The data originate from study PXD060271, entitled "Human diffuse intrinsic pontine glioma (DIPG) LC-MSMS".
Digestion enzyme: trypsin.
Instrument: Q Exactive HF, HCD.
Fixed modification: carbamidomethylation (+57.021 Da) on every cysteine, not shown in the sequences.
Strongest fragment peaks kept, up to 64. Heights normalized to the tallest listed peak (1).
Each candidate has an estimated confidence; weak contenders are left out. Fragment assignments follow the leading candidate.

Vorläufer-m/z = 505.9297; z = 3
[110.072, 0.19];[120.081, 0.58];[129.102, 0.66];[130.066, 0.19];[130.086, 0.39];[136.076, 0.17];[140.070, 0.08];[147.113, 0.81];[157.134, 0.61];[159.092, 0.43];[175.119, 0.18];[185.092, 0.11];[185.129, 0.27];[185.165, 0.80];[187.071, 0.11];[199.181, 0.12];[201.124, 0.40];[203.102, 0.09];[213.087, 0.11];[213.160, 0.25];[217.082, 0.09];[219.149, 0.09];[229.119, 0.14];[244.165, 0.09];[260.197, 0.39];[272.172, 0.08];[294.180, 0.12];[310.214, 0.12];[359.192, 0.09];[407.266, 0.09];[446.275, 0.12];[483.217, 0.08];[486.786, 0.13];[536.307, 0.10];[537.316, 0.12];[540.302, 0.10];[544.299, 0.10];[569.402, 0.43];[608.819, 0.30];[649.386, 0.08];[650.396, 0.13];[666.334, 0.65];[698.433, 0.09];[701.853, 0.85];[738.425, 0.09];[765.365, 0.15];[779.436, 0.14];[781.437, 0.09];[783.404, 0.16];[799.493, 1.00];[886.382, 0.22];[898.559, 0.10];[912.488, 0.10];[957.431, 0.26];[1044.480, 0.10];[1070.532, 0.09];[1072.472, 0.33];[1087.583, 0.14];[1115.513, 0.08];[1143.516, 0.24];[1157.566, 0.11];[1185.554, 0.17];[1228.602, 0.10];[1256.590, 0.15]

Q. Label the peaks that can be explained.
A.
ion	m/z
y_1-18	129.102
y_1-17	130.086
y_1	147.113
a_2	157.134
Imm-W	159.092
b_2	185.129
y_2	260.197
y_3	446.275
y_8(2+)	486.786
y_9(2+)	544.299
y_10(2+)	608.819
y_11(2+)	666.334
y_12(2+)	701.853
y_9	1087.583
a_11	1228.602
b_11	1256.590

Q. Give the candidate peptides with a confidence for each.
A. LADEDSSRPVWLK, 0.99